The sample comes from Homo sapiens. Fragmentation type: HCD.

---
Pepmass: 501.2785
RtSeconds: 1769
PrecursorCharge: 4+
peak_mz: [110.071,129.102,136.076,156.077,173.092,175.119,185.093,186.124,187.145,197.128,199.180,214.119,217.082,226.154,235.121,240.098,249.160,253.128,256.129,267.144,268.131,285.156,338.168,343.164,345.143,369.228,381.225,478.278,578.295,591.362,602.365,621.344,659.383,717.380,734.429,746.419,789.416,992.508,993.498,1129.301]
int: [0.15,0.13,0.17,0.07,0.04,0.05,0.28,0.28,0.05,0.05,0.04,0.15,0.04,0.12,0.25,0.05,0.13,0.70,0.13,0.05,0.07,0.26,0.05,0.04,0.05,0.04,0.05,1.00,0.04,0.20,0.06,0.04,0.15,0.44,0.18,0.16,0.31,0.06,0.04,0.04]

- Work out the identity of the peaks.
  [(478.28, "y4"), (253.13, "y2"), (235.12, "y2-18"), (591.36, "y5"), (734.43, "b6"), (136.08, "imm Y"), (110.07, "imm H"), (226.15, "int(PK)"), (156.08, "y1"), (992.51, "y9"), (345.14, "int(SEQ)"), (381.23, "y3"), (578.30, "y10(2+)"), (217.08, "int(SE)"), (621.34, "b5")]

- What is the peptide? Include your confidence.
    KVHQQIIYGSEQIPKPH	very strong

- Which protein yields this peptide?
  Inactive polypeptide N-acetylgalactosaminyltransferase-like protein 5 (GALNTL5, Q7Z4T8), residues 51 to 67.

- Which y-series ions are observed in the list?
  y1, y2, y3, y4, y5, y9 and y10.

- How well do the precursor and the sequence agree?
  Theoretical m/z = 501.2772, thus error = +2.6 ppm.

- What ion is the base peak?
  The peak at m/z 478.278 comes from y4, that is, the last 4 residues (PKPH), charge 1+.